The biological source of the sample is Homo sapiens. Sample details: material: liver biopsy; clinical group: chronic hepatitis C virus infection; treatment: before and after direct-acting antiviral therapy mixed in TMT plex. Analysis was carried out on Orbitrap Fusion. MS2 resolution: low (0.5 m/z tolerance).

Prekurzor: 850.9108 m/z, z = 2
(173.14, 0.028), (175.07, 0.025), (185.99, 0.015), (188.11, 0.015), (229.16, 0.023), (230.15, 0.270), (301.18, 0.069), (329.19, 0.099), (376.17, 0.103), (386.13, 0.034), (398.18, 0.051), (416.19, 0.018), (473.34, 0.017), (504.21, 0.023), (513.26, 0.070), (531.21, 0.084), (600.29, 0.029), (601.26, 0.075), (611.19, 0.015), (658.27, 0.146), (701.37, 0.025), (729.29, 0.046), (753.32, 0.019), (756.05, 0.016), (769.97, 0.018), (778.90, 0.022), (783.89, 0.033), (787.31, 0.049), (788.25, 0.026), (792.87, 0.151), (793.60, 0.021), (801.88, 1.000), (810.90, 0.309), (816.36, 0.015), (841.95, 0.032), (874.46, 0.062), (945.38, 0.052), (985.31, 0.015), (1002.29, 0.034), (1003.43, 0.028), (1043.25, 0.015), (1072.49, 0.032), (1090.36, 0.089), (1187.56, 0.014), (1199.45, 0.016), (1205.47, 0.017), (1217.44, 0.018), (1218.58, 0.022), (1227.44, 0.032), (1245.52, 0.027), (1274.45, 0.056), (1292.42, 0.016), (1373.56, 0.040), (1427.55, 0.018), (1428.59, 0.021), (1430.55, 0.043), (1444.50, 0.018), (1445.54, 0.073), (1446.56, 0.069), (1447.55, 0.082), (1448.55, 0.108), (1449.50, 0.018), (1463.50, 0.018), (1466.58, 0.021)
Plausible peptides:
1. [+229.1629]-VS[+79.9663]DSESEGPQK[+229.1629] - 0.65
2. [+229.1629]-VSDS[+79.9663]ESEGPQK[+229.1629] - 0.35
Protein match: Protein IWS1 homolog (IWS1, Q96ST2); Residues: 299-309; Taxon: Homo sapiens
Peak labels (top candidate):
- 801.88: precursor-H3PO4^2
- 658.27: y4
- 376.17: y1
- 329.19: b1
- 1090.36: y8
- 601.26: y3
- 513.26: b3-H3PO4
- 301.18: a1
- 874.46: y6
- 1274.45: y10-H3PO4
- 945.38: b7-H3PO4
- 398.18: b2-H3PO4
- 787.31: y5
- 729.29: b5-H3PO4
- 1002.29: b8-H3PO4
- 1227.44: b10-H3PO4
- 841.95: precursor-H2O^2
- 1072.49: y8-H2O
- 600.29: b4-H3PO4
- 788.25: y5+i
- 504.21: y2
- 1043.25: b7
- 611.19: b3
- 816.36: b6-H3PO4